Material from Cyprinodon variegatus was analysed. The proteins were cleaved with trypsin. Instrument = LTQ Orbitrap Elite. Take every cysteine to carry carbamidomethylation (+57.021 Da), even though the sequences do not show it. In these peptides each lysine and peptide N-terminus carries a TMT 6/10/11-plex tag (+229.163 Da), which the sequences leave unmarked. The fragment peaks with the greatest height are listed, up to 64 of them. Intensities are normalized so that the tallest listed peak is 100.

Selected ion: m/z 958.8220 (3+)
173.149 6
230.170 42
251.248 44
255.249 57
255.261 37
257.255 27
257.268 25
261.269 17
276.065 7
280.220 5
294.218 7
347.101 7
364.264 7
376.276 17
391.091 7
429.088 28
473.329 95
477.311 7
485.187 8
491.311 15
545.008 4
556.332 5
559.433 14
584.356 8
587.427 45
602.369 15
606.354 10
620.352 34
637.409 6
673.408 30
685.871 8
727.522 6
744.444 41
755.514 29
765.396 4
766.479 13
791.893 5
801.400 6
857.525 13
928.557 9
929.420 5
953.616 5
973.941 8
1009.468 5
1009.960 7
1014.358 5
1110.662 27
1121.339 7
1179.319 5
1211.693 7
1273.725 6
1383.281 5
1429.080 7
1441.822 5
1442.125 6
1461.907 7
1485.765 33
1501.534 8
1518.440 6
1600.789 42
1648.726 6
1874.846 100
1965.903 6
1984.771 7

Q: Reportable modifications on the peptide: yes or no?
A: No modifications to list.

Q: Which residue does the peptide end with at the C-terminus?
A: K, lysine.

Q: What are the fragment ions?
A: 473.329: y2, 587.427: b1, 230.170: tag ion, 1600.789: b10, 744.444: y5, 620.352: b7²⁺, 1485.765: b9, 673.408: y4, 755.514: b3, 1110.662: b6, 376.276: y1, 602.369: y3, 491.311: b5²⁺, 559.433: a1, 857.525: y6, 928.557: y7, 685.871: b8²⁺, 485.187: int. PEEE, 973.941: b13²⁺, 584.356: y3-H2O, 276.065: int. DC, 347.101: int. CDA, 294.218: b1²⁺, 391.091: int. DDC, 727.522: a3, 791.893: b10-H2O²⁺, 929.420: b12-H2O²⁺, 1009.468: b14²⁺

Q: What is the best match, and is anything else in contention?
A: KPAPEEEMDDCDAALAAEPK [near certain, 99%]

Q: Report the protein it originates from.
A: Eukaryotic translation elongation factor 1 gamma (A0A3Q2GQB4), residues 234 to 253.

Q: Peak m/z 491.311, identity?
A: The peak at m/z 491.311 is the ion b5²⁺, which here means the first 5 residues (KPAPE), charge 2+.

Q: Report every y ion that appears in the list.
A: y1, y2, y3, y4, y5, y6 and y7.